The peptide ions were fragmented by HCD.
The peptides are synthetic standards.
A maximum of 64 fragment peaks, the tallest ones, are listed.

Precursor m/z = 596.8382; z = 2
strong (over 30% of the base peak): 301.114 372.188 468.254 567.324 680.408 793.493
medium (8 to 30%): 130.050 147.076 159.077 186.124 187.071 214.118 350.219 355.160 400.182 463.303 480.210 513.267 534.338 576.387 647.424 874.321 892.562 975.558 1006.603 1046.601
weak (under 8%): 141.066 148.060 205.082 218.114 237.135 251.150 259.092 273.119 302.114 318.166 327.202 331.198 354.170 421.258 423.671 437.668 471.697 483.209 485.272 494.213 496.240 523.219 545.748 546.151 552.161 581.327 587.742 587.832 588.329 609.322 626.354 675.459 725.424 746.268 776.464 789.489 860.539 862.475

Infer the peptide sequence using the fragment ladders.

Neutral precursor mass: 1191.662 Da, from m/z 596.8382 at charge 2+.

From the C-terminus, the y series, with water plus one proton (19.018) as its origin:
y1 147.076: +128.058 = Q
y2 218.114: +71.038 = A
y3 331.198: +113.084 = L/I
y4 468.254: +137.056 = H
y5 567.324: +99.070 = V
y6 680.408: +113.084 = L/I
y7 793.493: +113.085 = L/I
y8 892.562: +99.069 = V
y9 1006.603: +114.041 = N
From the final y ion to the whole peptide (MH+): 186.07 = tentatively W, or A + D, or E + G, order unknown

Start at 1.007 (a proton) and follow the b series from the N-terminus:
b(n) 187.071: +186.064 = tentatively W, or A + D, or E + G, order unknown
b(n) 301.114: +114.043 = N
b(n) 400.182: +99.068 = V
b(n) 513.267: +113.085 = L/I
b(n) 626.354: +113.087 = L/I
b(n) 725.424: +99.070 = V
b(n) 862.475: +137.051 = H
b(n) 975.558: +113.083 = L/I
b(n) 1046.601: +71.043 = A
What is left from the last b ion to MH+ less water: 128.06 = Q

From these steps alone: <186.064>NVLLVHLAQ. Each L may be isoleucine.

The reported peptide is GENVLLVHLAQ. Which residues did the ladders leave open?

186.064 Da is GE, whose residues add up to 186.064.
Peptide mass: 1191.661 Da (calculated).

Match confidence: firm, 99%
Explained peaks: 130.050: y1-NH3, 147.076: y1, 159.077: a2, 186.124: internal-NV-CO, 187.071: b2, 214.118: internal-NV, 218.114: y2, 237.135: internal-VH, 251.150: internal-HL, 273.119: a3, 301.114: b3, 327.202: internal-NVL, 331.198: y3, 350.219: internal-LVH, 372.188: a4, 400.182: b4, 421.258: internal-VHLA, 463.303: internal-LLVH, 468.254: y4, 485.272: a5, 496.240: b5-NH3, 513.267: b5, 567.324: y5, 587.832: parent-H2O^2+, 588.329: parent-NH3^2+, 609.322: b6-NH3, 626.354: b6, 680.408: y6, 725.424: b7, 776.464: y7-NH3, 793.493: y7, 862.475: b8, 892.562: y8, 975.558: b9, 1006.603: y9, 1046.601: b10